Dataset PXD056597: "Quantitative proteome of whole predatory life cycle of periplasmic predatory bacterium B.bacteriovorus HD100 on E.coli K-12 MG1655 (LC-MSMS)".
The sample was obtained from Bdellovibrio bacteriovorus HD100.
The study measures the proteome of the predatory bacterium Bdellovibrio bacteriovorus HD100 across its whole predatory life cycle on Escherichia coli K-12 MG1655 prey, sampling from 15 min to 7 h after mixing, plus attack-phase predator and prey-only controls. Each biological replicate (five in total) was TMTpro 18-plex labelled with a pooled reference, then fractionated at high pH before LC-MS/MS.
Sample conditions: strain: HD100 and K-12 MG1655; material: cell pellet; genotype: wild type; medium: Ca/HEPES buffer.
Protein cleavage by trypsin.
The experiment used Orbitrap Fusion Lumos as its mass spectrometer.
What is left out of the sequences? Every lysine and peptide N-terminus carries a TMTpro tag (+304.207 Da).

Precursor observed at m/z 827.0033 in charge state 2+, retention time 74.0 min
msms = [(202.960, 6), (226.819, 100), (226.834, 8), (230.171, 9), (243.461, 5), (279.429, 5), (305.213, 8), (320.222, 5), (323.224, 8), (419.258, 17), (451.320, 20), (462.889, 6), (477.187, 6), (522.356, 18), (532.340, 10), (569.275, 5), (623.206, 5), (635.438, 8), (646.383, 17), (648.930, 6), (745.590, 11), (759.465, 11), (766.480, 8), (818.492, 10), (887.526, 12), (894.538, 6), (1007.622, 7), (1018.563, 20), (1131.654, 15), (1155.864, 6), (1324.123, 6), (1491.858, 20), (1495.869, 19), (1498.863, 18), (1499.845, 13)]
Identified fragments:
* 451.320 = y1+ +K
* 522.356 = y2+ +A
* 635.438 = y3+ +I
* 766.480 = y4+ +M
* 894.538 = y5+ +Q
* 1007.622 = y6+ +L
* 419.258 = b1+ +N
* 532.340 = b2+ +I
* 646.383 = b3+ +N
* 759.465 = b4+ +L
* 887.526 = b5+ +Q
* 1018.563 = b6+ +M
* 1131.654 = b7+ +I
* 818.492 = parent-NH3++
* 305.213 = whole tag
Best candidate: NINLQMIAK (almost certain, 99%)
Modified residues: only the fixed ones
Formula: C61[13C]14H131N15[15N]4O19S
Calculated monoisotopic mass: 1651.9940 Da
Error: -1.2 ppm
Explained intensity: 41%
Protein match: Putative siderophore biosynthesis protein IucC (iucC, Q6MMQ2)
Protein positions: 9-17
Organism: Bdellovibrio bacteriovorus
Residues whose order the peaks leave open: none